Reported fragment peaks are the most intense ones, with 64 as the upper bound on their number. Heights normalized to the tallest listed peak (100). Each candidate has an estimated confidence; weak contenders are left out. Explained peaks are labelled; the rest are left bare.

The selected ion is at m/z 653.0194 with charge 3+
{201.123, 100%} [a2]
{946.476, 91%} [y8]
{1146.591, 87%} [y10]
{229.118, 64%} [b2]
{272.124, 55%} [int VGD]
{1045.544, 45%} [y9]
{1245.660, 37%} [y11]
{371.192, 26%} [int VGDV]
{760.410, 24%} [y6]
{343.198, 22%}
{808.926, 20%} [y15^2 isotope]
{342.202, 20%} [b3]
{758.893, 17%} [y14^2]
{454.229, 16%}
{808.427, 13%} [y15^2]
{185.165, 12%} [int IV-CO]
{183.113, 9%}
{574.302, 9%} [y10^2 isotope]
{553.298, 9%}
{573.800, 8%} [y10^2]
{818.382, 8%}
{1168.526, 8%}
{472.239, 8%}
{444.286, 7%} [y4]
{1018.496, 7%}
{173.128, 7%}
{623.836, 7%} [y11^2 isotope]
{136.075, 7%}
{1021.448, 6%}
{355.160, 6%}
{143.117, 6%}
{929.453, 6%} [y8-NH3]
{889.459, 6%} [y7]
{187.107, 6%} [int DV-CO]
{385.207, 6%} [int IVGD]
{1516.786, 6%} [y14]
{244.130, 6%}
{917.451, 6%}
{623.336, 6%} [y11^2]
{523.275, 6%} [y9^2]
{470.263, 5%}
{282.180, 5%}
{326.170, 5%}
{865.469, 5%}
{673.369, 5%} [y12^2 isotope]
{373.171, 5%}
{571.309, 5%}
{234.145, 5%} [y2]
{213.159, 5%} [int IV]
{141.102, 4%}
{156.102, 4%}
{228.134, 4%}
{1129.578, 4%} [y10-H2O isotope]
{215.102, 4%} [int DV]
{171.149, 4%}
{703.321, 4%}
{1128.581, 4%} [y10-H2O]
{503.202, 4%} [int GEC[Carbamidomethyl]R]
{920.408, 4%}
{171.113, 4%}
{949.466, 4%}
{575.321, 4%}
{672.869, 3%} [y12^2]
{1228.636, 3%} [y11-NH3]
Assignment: DLIVGDVVTVGEC[Carbamidomethyl]RPLSK
P(correct): 99%
Mods: carbamidomethylation on C13
Elemental formula: C84H145N23O28S
Theoretical neutral mass: 1956.0350 Da
Precursor error: +0.7 ppm
Matched intensity: 79%
Backbone bonds with an ion: 12 of 17
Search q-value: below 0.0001
Protein match: Small ribosomal subunit protein uS17 (MEDL_13170, A0A8S3QVD1)
Residues the ladder does not order: D1-L2, G5-D6, C13-R14, P15-L16, S17-K18

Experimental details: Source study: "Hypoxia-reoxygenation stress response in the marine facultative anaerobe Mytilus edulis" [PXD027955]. The sample analysed here came from Mytilus edulis. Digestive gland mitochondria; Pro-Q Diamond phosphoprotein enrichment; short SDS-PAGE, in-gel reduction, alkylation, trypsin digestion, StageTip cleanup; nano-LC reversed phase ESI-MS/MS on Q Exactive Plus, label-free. Sample details: material: digestive gland mitochondria; extract: phosphoprotein enrichment; treatment: hypoxia-reoxygenation (10 min anoxia, 15 min reoxygenation). Protein digestion was performed with trypsin.